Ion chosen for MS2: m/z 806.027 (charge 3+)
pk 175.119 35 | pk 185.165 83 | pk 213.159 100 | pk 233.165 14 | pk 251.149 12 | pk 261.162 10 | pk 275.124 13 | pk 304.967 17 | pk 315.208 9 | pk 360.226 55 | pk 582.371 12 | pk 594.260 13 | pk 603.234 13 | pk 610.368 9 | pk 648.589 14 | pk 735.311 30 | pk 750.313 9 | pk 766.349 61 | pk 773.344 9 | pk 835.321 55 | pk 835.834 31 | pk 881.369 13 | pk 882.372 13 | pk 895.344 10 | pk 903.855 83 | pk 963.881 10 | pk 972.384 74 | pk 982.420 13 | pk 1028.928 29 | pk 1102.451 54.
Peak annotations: 175.119 (y1), 185.165 (a2), 213.159 (b2), 251.149 (internal-IH), 275.124 (internal-HH), 360.226 (b3), 582.371 (a5), 594.260 (y5), 610.368 (b5), 735.311 (y19+++), 766.349 (y7), 835.321 (y15++), 881.369 (y8), 882.372 (y8 13C), 895.344 (y16-NH3++), 903.855 (y16++), 963.881 (y17-NH3++), 972.384 (y17++), 982.420 (y9), 1028.928 (y18++), 1102.451 (y19++)
Proposed peptide: VIFIHHTETSSC[Carbamidomethyl]TDTATC[Carbamidomethyl]SAR plus a sodium ion in place of a proton (+21.982 Da), site not determined - 90%
Organism: Dreissena polymorpha

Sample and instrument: Taxon: Dreissena polymorpha. Digestion protease: trypsin. Mass spectrometer used: Q Exactive HF.